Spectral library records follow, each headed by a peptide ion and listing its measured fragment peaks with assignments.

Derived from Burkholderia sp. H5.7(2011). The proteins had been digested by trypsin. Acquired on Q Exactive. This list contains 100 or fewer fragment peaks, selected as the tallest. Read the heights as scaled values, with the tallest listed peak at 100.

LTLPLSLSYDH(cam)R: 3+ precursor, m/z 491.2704
<peaks>
[102.0558] 2
[110.0717] 8 (imm H)
[112.0871] 3 (imm R-NH3)
[115.0868] 6
[116.0705] 2
[120.0811] 18
[125.1075] 7
[129.1026] 15
[130.0865] 3
[136.0760] 25 (imm Y)
[142.1228] 26
[143.0820] 3
[143.1176] 7
[147.1130] 8
[152.1071] 12
[157.1342] 2
[158.0928] 2 (y1-NH3)
[159.0924] 2
[167.0932] 9
[169.0978] 2
[169.1339] 9
[171.1131] 2
[173.1286] 14 (internal-LS-CO)
[175.1192] 19 (y1)
[183.1494] 97 (internal-LP-CO)
[185.1646] 2
[187.1443] 60 (a2)
[191.1177] 2
[195.0885] 1
[197.1288] 49 (b2-H2O)
[201.1234] 10 (internal-LS)
[207.1132] 2
[211.1443] 50 (internal-LP)
[215.1392] 36 (b2)
[223.1089] 2
[235.1073] 2
[261.1609] 2
[280.1655] 17 (internal-PLS-H2O)
[293.1161] 2
[296.1949] 2
[298.1763] 34 (internal-PLS)
[303.6542] 2
[309.1676] 2
[310.2120] 15 (b3-H2O)
[312.1923] 1 (internal-TLP)
[324.2276] 2 (internal-LPL)
[351.1892] 7 (y2-H2O)
[352.1707] 1 (y2-NH3)
[365.2552] 5
[367.6639] 8 (y5++)
[369.1997] 100 (y2)
[373.1834] 5
[382.1965] 17 (y9+++)
[382.2489] 2
[383.2644] 5
[393.2494] 9
[411.2601] 8 (internal-LPLS)
[424.2055] 7 (y6++)
[458.7197] 5 (y7-H2O++)
[466.2407] 6
[467.7233] 32 (y7++)
[472.2524] 8
[480.2824] 2
[484.2271] 10 (y3)
[515.2549] 2 (y8-H2O++)
[524.2648] 22 (y8++)
[533.8511] 5
[563.7842] 11 (y9-H2O++)
[565.3046] 6
[572.7919] 82 (y9++)
[629.3359] 10 (y10++)
[635.3122] 8
[636.3311] 10
[647.2907] 18 (y4)
[706.3513] 5
[716.3006] 3
[734.3223] 60 (y5)
[760.3390] 2
[776.3795] 7
[777.3712] 2
[778.3354] 2
[829.3926] 2 (y6-H2O)
[847.4085] 28 (y6)
[874.4142] 2
[916.4328] 11 (y7-H2O)
[917.4206] 7 (y7-NH3)
[934.4398] 95 (y7)
[970.4728] 2
[1029.5103] 3 (y8-H2O)
[1047.5243] 34 (y8)
[1144.5889] 14
[1145.5718] 7
</peaks>
Reliability: 0.90

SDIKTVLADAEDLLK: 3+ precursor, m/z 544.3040
<peaks>
[120.0811] 44
[129.1026] 38 (y1-H2O)
[130.0869] 5 (y1-NH3)
[141.0663] 7
[147.1132] 22 (y1)
[157.0612] 12
[157.1344] 4 (internal-LA-CO)
[159.0771] 17 (internal-AD-CO)
[171.1497] 4
[173.0931] 7
[175.0720] 5 (a2)
[175.1196] 18
[177.1026] 49
[183.1127] 4 (internal-TV-H2O)
[185.1284] 6 (internal-LA)
[187.0719] 17 (internal-AD)
[201.1235] 5 (internal-TV)
[203.0665] 16 (b2)
[205.0982] 23
[208.1251] 18
[215.1393] 4
[227.1759] 4 (internal-LL)
[229.1172] 4 (internal-DI)
[242.1858] 5 (y2-H2O)
[257.1612] 5
[260.1978] 17 (y2)
[286.1757] 14
[303.6667] 9
[308.6851] 5
[316.1134] 7 (internal-DAE)
[331.2209] 32
[362.2052] 4
[373.2826] 8 (y3)
[399.2639] 7
[431.1420] 14 (internal-DAED)
[442.3028] 8 (internal-IKTV)
[444.2511] 4 (b4)
[488.3093] 21 (y4)
[509.2733] 5
[512.3443] 5
[514.7957] 4
[516.2312] 5
[527.2857] 7 (b5-H2O)
[559.3370] 5
[571.3415] 25
[606.8571] 43
[609.3393] 5
[617.3489] 35 (y5)
[626.3533] 40 (b6-H2O)
[627.3469] 5
[628.3633] 5
[644.3628] 45 (b6)
[657.3842] 100
[688.3890] 33 (y6)
[704.9199] 4
[713.9244] 50
[739.4348] 5 (b7-H2O)
[757.4477] 17 (b7)
[785.3913] 17
[803.4116] 81 (y7)
[874.4505] 46 (y8)
[898.4666] 5
[943.5090] 7 (b9)
[987.5284] 6 (y9)
</peaks>
Reliability: 0.99